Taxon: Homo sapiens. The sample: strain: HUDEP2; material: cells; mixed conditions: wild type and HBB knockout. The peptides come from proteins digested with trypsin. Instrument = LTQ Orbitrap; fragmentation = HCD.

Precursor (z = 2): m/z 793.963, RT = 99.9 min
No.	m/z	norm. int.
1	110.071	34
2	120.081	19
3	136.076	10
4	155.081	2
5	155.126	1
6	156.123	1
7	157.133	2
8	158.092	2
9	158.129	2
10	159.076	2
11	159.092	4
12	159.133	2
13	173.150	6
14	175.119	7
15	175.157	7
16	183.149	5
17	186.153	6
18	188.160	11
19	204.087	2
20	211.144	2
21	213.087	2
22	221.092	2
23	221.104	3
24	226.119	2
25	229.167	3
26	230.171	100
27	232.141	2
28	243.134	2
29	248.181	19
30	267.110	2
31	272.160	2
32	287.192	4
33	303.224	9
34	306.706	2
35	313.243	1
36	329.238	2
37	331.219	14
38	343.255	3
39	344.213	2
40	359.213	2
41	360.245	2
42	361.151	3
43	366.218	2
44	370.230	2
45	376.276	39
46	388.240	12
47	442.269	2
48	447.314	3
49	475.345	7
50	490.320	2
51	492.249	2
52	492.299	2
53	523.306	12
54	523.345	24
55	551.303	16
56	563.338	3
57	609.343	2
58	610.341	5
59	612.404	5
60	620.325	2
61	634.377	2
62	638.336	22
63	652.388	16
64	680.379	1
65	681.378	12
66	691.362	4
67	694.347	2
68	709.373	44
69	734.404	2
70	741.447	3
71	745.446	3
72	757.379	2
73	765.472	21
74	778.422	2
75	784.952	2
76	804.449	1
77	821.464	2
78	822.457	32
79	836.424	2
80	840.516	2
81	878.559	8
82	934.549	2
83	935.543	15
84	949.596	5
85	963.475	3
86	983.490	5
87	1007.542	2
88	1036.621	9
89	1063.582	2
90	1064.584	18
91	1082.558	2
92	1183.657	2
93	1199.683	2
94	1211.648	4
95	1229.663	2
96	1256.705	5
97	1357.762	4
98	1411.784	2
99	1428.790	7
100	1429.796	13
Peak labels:
ion	m/z
intact tag	230.171
b5	709.373
y1	376.276
b6	822.457
y2	523.345
b4	638.336
y4	765.472
F immonium	120.081
b8	1064.584
y3	652.388
b3	551.303
b7	935.543
b1	331.219
b2	388.240
a5	681.378
a3	523.306
Y immonium	136.076
a1	303.224
y7	1036.621
y5	878.559
y6	949.596
a4	610.341
y9	1256.705
b9	1211.648
b5-H2O	691.362
b4-H2O	620.325
y3-H2O	634.377
int. LE	243.134
y8	1199.683
prec-H2O++	784.952
a9	1183.657
int. GY	221.092
int. SA	159.076
int. SAI	272.160
b2-H2O	370.230
a2	360.245
b6-H2O	804.449
Likeliest peptide: [TMT6plex]-TGYSAILEFK[TMT6plex], very strong, 99%
Modified residues: a TMT 6/10/11-plex tag on the N-terminus and a TMT 6/10/11-plex tag on K10
Molecular formula: C69[13C]8H121N13[15N]2O20
Calculated mass: 1585.9121 Da
Matched intensity: 67%
Backbone bonds with an ion: 9 of 9
Source protein: Oxysterol-binding protein-related protein 8 (OSBPL8, Q9BZF1)
Precursor neutral mass: 1585.911 Da
Residues whose order the peaks leave open: none